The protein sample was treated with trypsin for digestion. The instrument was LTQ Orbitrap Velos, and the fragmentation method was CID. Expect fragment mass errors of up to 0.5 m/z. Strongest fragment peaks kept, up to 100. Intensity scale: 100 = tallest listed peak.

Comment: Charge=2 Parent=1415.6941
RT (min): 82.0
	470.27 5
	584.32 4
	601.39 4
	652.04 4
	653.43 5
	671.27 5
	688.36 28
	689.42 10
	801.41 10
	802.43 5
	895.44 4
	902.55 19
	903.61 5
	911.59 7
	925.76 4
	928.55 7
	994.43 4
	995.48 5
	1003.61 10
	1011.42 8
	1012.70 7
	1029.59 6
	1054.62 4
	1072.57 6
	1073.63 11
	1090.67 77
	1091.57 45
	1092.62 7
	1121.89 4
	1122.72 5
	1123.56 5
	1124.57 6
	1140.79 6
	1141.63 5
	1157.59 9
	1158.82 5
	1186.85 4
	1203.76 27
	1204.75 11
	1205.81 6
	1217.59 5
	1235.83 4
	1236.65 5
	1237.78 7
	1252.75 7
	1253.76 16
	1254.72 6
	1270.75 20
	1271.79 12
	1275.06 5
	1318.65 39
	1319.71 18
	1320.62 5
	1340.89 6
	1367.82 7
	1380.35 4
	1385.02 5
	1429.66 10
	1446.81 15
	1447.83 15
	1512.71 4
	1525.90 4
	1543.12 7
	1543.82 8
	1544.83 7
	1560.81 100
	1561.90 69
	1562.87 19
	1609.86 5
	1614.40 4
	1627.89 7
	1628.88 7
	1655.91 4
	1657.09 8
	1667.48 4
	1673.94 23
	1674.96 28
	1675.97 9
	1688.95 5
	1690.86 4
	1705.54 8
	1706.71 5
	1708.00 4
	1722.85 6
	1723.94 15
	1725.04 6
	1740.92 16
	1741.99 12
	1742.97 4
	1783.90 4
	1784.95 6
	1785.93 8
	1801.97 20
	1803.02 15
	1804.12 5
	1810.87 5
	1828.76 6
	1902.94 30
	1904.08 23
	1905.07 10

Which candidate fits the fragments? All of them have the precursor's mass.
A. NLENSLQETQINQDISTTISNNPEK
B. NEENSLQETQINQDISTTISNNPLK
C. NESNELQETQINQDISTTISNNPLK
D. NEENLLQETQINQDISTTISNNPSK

Candidate A. Match counts for b and y ions: 23 for A, 4 for B, 4 for C and 1 for D.

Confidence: very high
Interpreted peaks: 470.27: y4-NH3+; 584.32: y5-NH3+; 601.39: y5+; 653.43: b6-H2O+; 688.36: y6+; 689.42: y6+ M+1; 801.41: y7+; 802.43: y7+ M+1; 902.55: y8+; 903.61: y8+ M+1; 911.59: b8-NH3+; 928.55: b8+; 1003.61: y9+; 1029.59: b9+; 1072.57: y10-H2O+; 1073.63: y10-NH3+; 1090.67: y10+; 1091.57: y10+ M+1; 1157.59: b10+; 1203.76: y11+; 1204.75: y11+ M+1; 1237.78: y22++; 1252.75: b11-H2O+; 1253.76: b11-NH3+; 1254.72: b11-NH3+ M+1; 1270.75: b11+; 1271.79: b11+ M+1; 1318.65: y12+; 1319.71: y12+ M+1; 1367.82: b12-NH3+; 1446.81: y13+; 1447.83: y13+ M+1; 1512.71: b13+; 1543.82: y14-NH3+; 1544.83: y14-NH3+ M+1; 1560.81: y14+; 1561.90: y14+ M+1; 1609.86: b14-H2O+; 1627.89: b14+; 1628.88: b14+ M+1; 1655.91: y15-H2O+; 1673.94: y15+; 1674.96: y15+ M+1; 1722.85: b15-H2O+; 1723.94: b15-NH3+; 1725.04: b15-NH3+ M+1; 1740.92: b15+; 1741.99: b15+ M+1; 1783.90: y16-H2O+; 1784.95: y16-NH3+; 1785.93: y16-NH3+ M+1; 1801.97: y16+; 1803.02: y16+ M+1; 1810.87: b16-NH3+; 1902.94: y17+; 1904.08: y17+ M+1